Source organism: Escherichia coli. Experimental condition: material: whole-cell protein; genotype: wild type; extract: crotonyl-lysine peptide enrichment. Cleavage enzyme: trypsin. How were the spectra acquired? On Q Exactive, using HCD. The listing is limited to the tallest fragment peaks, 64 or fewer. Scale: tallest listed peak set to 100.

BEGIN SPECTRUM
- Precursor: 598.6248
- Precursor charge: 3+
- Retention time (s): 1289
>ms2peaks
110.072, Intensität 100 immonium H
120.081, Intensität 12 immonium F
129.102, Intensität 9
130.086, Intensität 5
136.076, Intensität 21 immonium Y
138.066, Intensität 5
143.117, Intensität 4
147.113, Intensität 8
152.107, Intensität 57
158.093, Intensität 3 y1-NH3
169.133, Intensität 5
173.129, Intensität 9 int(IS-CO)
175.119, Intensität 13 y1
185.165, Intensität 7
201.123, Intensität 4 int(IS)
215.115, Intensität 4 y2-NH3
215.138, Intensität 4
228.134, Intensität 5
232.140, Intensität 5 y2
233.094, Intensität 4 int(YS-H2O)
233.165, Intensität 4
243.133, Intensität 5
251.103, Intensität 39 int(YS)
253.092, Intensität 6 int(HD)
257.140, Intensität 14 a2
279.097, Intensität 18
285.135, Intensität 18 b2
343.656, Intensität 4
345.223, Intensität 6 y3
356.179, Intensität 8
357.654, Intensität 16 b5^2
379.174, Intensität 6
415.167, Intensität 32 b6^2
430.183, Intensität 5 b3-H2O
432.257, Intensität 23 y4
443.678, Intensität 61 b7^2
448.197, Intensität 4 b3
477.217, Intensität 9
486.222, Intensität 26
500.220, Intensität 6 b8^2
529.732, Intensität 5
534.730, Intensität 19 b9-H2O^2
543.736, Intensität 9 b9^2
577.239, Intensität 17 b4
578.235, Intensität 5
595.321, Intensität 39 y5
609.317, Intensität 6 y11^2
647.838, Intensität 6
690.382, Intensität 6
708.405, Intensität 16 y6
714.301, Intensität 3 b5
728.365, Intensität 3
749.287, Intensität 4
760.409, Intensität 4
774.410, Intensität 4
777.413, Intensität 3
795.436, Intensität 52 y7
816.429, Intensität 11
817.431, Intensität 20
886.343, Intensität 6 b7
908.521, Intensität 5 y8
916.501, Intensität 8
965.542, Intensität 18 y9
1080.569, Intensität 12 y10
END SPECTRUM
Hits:
1. HFYEHDGISLYSIGR | 0.99
Molecular formula: C82H116N22O24
Share of listed intensity explained: 70%
Backbone bonds with an ion: 13 of 14
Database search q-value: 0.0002
Protein's organism: Escherichia coli
Observed mass: 1792.853 Da